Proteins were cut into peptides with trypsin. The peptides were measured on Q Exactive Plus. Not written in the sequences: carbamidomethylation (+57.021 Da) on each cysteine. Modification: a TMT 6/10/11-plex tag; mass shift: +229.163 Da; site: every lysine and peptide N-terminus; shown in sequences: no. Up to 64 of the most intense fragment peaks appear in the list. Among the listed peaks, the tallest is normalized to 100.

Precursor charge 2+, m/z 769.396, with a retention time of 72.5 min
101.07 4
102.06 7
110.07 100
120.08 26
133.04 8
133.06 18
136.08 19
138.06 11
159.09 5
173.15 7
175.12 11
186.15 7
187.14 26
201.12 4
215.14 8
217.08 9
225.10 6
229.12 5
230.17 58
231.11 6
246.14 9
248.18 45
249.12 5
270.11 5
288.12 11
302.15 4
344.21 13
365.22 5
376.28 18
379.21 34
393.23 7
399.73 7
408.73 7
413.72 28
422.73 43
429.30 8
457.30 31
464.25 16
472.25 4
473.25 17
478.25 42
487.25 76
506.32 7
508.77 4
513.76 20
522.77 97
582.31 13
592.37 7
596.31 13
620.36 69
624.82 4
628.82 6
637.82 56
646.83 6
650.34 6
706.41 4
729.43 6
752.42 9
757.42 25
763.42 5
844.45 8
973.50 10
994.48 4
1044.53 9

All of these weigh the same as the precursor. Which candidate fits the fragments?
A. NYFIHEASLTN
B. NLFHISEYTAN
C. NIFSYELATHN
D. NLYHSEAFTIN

NLYHSEAFTIN, candidate D.

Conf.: 0.99
Annotation: {"102.06": "immonium E", "110.07": "immonium H", "120.08": "immonium F", "133.06": "y1", "136.08": "immonium Y", "187.14": "int TI-CO", "215.14": "int TI", "217.08": "int SE", "225.10": "int HS", "229.12": "y2-NH3", "230.17": "intact tag", "231.11": "int FT-H2O", "246.14": "y2", "249.12": "int FT", "270.11": "int SEA-H2O", "288.12": "int SEA", "344.21": "b1", "413.72": "b5-H2O++", "422.73": "b5++", "429.30": "a2", "457.30": "b2", "478.25": "b6-H2O++", "487.25": "b6++", "513.76": "b7-H2O++", "522.77": "b7++", "592.37": "a3", "596.31": "b8++", "620.36": "b3", "637.82": "b9-H2O++", "646.83": "b9++", "757.42": "b4", "844.45": "b5", "973.50": "b6", "1044.53": "b7"}